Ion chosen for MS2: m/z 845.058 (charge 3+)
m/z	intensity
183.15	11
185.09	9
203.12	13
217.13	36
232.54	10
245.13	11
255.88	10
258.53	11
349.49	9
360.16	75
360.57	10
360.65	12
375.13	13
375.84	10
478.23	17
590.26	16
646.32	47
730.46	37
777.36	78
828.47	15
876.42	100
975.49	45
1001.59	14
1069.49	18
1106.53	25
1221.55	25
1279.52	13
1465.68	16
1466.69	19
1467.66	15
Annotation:
646.32 → y5
777.36 → y6 +M
876.42 → y7 +V
975.49 → y8 +V
1106.53 → y9 +M
1221.55 → y10 +D
1465.68 → y12 +PF
478.23 → b4
217.13 → int PF-CO
245.13 → int PF
360.16 → int PFD
375.13 → int MNE
590.26 → int PFDMV
1466.69 → y12 M+1
Possible sequences:
- GYKEEGTTTTPFDMVVMNELDR [90%]
Chemical formula: C108H169N27O39S2
Theoretical neutral mass: 2532.1512 Da
Share of listed intensity explained: 71%
Backbone bonds with an ion: 8 of 21
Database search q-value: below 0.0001
From protein: Probable phosphoketolase (CT1524, Q8KCA0)
Position in protein: 717-738
Protein's organism: Chlorobaculum tepidum
Neutral mass: 2532.152 Da
Order not fixed by the main ion series: G1-E4, E5-T10, P11-F12, N18-R22

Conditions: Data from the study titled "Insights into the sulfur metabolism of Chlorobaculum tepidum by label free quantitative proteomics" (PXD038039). Organism of origin: Chlorobaculum tepidum TLS. Sample conditions: material: whole cell lysate; time: 40 hours post incubation. Digestion protease: trypsin. The spectra were recorded with HCD fragmentation.